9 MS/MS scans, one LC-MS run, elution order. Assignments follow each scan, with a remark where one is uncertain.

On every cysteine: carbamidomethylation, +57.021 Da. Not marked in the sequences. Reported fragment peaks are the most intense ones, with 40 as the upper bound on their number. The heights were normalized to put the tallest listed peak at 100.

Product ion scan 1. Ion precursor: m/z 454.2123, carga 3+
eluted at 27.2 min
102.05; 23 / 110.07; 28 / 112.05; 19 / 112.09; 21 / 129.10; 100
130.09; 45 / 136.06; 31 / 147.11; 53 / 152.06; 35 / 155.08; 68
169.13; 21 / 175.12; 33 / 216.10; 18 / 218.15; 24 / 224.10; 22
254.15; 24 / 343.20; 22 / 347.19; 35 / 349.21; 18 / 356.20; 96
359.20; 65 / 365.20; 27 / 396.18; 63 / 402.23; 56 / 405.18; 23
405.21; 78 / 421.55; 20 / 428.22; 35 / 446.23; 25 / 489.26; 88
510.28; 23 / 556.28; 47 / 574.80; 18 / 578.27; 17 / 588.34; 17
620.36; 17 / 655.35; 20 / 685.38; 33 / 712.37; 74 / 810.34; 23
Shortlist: {"NEKHS[+79.9663]PVSPSAK": "almost certain, 99%"}
Formula: C54H90N17O22P
Calculated mass: 1359.6184 Da
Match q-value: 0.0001
Matched peaks: 147.11 [y1], 218.15 [y2], 402.23 [y4], 489.26 [y5], 588.34 [y6], 685.38 [y7], 343.20 [y7++], 129.10 [y1-H2O], 130.09 [y1-NH3], 446.23 [y9-H3PO4++], 510.28 [y10-H3PO4++], 574.80 [y11-H3PO4++], 578.27 [b5-H3PO4], 216.10 [a2], 421.55 [precursor-H3PO4+++], 102.05 [Imm-E], 110.07 [Imm-H]

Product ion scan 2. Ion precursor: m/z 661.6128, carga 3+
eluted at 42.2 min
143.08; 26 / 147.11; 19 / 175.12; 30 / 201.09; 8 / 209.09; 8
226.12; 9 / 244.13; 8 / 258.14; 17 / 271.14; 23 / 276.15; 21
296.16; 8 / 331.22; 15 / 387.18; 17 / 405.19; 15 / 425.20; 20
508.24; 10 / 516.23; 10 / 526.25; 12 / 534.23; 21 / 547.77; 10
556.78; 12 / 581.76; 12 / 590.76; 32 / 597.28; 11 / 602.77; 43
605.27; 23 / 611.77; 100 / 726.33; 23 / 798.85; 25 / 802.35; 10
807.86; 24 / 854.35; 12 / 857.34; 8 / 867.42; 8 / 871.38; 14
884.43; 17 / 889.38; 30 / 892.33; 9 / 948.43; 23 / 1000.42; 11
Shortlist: {"AAQPPTETAESS[+79.9663]QAEEEK": "more likely than not, 80%", "AAQPPTETAES[+79.9663]SQAEEEK": "less likely, 20%"}
Matched peaks under the best match: 147.11 [y1], 276.15 [y2], 405.19 [y3], 534.23 [y4], 605.27 [y5], 143.08 [b2], 271.14 [b3], 867.42 [b9], 258.14 [y2-H2O], 387.18 [y3-H2O], 516.23 [y4-H2O], 802.35 [y7-H3PO4], 889.38 [y8-H3PO4], 807.86 [y15-H3PO4++], 296.16 [internal PPT], 425.20 [internal PPTE], 526.25 [internal PPTET], 597.28 [internal PPTETA]

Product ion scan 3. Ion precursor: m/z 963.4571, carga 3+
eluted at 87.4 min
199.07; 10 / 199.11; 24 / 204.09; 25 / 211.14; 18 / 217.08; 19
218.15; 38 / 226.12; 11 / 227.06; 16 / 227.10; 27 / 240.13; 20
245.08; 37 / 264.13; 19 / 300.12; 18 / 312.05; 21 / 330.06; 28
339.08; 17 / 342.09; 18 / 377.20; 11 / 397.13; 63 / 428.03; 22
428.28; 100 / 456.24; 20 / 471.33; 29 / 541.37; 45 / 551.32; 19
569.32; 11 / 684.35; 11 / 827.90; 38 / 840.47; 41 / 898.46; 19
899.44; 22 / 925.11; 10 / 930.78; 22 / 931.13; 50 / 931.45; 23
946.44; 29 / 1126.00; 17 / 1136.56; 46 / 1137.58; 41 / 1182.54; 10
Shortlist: {"TPEKLDNTPAS[+79.9663]PPRS[+79.9663]PAEPSDIPIAK": "highly likely, 90%"}
Formula: C119H196N32O47P2
Calculated mass: 2887.3406 Da
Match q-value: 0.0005
Matched peaks: 218.15 [y2], 428.28 [y4], 541.37 [y5], 840.47 [y8], 827.90 [y15++], 199.11 [b2], 456.24 [b4], 569.32 [b5], 684.35 [b6], 899.44 [b8], 551.32 [b5-H2O], 1136.56 [b11-H3PO4], 930.78 [precursor-H3PO4+++], 211.14 [internal IP], 227.10 [internal PE], 300.12 [internal PSD]

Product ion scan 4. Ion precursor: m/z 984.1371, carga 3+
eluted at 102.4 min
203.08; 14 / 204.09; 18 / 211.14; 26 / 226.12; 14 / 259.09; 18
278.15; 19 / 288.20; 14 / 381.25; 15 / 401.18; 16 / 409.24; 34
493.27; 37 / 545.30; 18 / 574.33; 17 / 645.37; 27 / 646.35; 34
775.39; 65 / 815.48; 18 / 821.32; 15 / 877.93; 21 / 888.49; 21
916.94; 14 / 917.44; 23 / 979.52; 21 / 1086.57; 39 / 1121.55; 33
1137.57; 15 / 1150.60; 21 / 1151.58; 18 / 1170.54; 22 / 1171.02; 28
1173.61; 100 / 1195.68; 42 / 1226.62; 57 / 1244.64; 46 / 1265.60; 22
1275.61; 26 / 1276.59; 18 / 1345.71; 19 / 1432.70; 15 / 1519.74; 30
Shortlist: {"MAPTPIPTRS[+79.9663]PSDSSTASTPITEQIER": "more likely than not, 70%", "MAPTPIPTRSPS[+79.9663]DSSTASTPITEQIER": "less likely, 15%", "MAPTPIPT[+79.9663]RSPSDSSTASTPITEQIER": "less likely, 5%", "MAPTPIPTRSPSDS[+79.9663]STASTPITEQIER": "less likely, 5%"}
Matched peaks under the best match: 545.30 [y4], 775.39 [y6], 888.49 [y7], 493.27 [y8++], 1086.57 [y9], 1173.61 [y10], 1244.64 [y11], 1345.71 [y12], 1432.70 [y13], 1519.74 [y14], 1170.54 [y21++], 1275.61 [y23++], 203.08 [b2], 401.18 [b4], 1226.62 [y11-H2O], 1121.55 [y21-H3PO4++], 211.14 [internal PI], 409.24 [internal PTPI]

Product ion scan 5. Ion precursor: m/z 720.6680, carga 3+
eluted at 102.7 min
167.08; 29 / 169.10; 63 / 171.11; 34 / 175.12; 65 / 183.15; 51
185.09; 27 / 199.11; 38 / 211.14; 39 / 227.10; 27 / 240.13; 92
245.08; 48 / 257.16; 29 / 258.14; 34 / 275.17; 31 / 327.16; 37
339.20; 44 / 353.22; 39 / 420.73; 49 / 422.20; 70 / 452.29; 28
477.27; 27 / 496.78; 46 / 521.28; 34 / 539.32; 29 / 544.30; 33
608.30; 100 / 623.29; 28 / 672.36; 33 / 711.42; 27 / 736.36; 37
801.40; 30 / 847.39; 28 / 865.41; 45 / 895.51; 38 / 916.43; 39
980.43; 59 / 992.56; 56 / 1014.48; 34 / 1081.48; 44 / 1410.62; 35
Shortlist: {"LPAAVSLYS[+79.9663]PTDEQSVM[+15.9949]QK": "almost certain, 98%"}
Formula: C90H147N22O35PS
Calculated mass: 2158.9858 Da
Matched peaks: 275.17 [y2], 521.28 [y4], 608.30 [y5], 736.36 [y6], 865.41 [y7], 980.43 [y8], 1081.48 [y9], 211.14 [b2], 353.22 [b4], 452.29 [b5], 539.32 [b6], 257.16 [y2-H2O], 258.14 [y2-NH3], 544.30 [y5-CH4SO], 672.36 [y6-CH4SO], 801.40 [y7-CH4SO], 847.39 [y7-H2O], 916.43 [y8-CH4SO], 1410.62 [y12-H3PO4], 183.15 [a2], 240.13 [internal PAA], 339.20 [internal PAAV]

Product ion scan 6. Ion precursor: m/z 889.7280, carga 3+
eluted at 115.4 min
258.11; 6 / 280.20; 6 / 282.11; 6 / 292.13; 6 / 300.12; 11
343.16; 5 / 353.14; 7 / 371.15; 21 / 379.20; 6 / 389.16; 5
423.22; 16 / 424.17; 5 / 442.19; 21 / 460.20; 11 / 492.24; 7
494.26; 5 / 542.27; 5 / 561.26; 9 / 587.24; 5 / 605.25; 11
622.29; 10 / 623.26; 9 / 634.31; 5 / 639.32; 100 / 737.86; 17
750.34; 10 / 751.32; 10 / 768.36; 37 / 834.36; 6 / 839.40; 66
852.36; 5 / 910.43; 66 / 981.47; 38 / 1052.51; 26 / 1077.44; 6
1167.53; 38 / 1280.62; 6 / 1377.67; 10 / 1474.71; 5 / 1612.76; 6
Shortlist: {"ESTAAYQTSSS[+79.9663]PPIDAAAAEPYGFR": "more likely than not, 65%", "ESTAAYQTSS[+79.9663]SPPIDAAAAEPYGFR": "less likely, 15%", "ESTAAYQTS[+79.9663]SSPPIDAAAAEPYGFR": "less likely, 15%"}
Matched peaks under the best match: 379.20 [y3], 542.27 [y4], 639.32 [y5], 768.36 [y6], 839.40 [y7], 910.43 [y8], 981.47 [y9], 1052.51 [y10], 1167.53 [y11], 1280.62 [y12], 1377.67 [y13], 1474.71 [y14], 737.86 [y14++], 389.16 [b4], 460.20 [b5], 623.26 [b6], 751.32 [b7], 852.36 [b8], 622.29 [y5-NH3], 750.34 [y6-H2O], 300.12 [b3-H2O], 371.15 [b4-H2O], 442.19 [b5-H2O], 605.25 [b6-H2O], 834.36 [b8-H2O], 258.11 [internal DAA], 292.13 [internal YQ], 343.16 [internal AAAE], 423.22 [internal PPID]

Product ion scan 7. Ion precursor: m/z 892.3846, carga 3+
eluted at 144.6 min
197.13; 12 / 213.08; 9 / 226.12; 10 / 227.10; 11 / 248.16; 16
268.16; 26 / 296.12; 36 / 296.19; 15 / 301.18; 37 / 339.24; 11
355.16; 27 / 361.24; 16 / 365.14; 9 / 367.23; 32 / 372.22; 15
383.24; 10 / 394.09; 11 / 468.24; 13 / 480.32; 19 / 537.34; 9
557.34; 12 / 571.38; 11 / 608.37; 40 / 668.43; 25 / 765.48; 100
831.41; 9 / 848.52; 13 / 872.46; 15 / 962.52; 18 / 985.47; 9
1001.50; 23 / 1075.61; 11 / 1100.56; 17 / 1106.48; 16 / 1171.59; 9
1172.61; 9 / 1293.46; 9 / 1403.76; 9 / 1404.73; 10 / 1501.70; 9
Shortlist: {"S[+79.9663]PESLSS[+79.9663]PAMEDLAVEWEGKAPGK": "about even, 60%", "S[+79.9663]PESLS[+79.9663]SPAMEDLAVEWEGKAPGK": "less likely, 20%", "S[+79.9663]PES[+79.9663]LSSPAMEDLAVEWEGKAPGK": "less likely, 5%"}
Matched peaks under the best match: 301.18 [y3], 372.22 [y4], 557.34 [y6], 872.46 [y8], 1001.50 [y9], 1100.56 [y10], 1171.59 [y11], 394.09 [b3], 296.12 [b3-H3PO4], 1293.46 [b12-H3PO4], 226.12 [internal APG], 1172.61 [y11 isotope]

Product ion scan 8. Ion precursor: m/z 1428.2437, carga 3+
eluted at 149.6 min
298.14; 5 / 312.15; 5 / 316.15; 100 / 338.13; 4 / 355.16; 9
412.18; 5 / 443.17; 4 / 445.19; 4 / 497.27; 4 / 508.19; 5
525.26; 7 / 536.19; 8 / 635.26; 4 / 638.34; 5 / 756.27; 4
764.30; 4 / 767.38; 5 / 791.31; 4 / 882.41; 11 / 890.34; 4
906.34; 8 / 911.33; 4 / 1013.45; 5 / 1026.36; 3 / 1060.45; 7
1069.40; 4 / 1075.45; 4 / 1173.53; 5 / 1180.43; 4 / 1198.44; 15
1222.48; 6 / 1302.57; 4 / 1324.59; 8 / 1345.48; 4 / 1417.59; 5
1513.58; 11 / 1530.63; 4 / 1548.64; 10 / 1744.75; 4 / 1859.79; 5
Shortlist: {"GEEGYPQEGILEDMPVDPSSEAYEM[+15.9949]PSEEGYQDYEPEA": "highly likely, 90%"}
Formula: C183H260N40O75S2
Calculated mass: 4281.7202 Da
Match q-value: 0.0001
Matched peaks: 316.15 [y3], 445.19 [y4], 1513.58 [y13], 536.19 [b5], 890.34 [b8], 1060.45 [b10], 1173.53 [b11], 1302.57 [b12], 1417.59 [b13], 1548.64 [b14], 1744.75 [b16], 1859.79 [b17], 298.14 [y3-H2O], 1530.63 [b14-H2O], 508.19 [a5], 312.15 [internal PVD], 355.16 [internal PQE], 412.18 [internal PQEG], 443.17 [internal PSEE], 525.26 [internal PQEGI], 635.26 [internal PSSEAY], 638.34 [internal PQEGIL]

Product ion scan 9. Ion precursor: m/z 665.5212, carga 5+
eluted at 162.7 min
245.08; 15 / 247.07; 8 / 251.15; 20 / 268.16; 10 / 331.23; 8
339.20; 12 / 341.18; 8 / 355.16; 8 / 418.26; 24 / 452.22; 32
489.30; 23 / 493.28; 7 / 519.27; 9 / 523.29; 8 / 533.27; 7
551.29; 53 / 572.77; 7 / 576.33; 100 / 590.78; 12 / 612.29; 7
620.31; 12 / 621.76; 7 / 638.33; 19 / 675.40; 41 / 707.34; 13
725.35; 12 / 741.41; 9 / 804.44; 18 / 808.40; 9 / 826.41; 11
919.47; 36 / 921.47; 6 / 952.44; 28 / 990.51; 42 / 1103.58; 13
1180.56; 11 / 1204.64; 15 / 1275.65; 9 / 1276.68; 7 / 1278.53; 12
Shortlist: {"HLSNVSSTGS[+79.9663]IDMVDSPQLATLADEVSASLAK": "more likely than not, 80%", "HLSNVSST[+79.9663]GSIDMVDSPQLATLADEVSASLAK": "less likely, 10%"}
Matched peaks under the best match: 331.23 [y3], 418.26 [y4], 489.30 [y5], 576.33 [y6], 675.40 [y7], 804.44 [y8], 919.47 [y9], 990.51 [y10], 1103.58 [y11], 1204.64 [y12], 251.15 [b2], 452.22 [b4], 551.29 [b5], 638.33 [b6], 725.35 [b7], 826.41 [b8], 1278.53 [b12], 533.27 [b5-H2O], 620.31 [b6-H2O], 707.34 [b7-H2O], 952.44 [b10-H3PO4], 1180.56 [b12-H3PO4], 590.78 [b12-H3PO4++], 523.29 [a5], 245.08 [internal DE], 247.07 [internal DM], 339.20 [internal PQL]

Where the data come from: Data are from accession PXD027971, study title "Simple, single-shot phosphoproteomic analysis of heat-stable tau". The study's record names Macaca mulatta and Rattus norvegicus. Peptides were generated by digestion with trypsin. Tandem mass spectra were obtained on Q Exactive.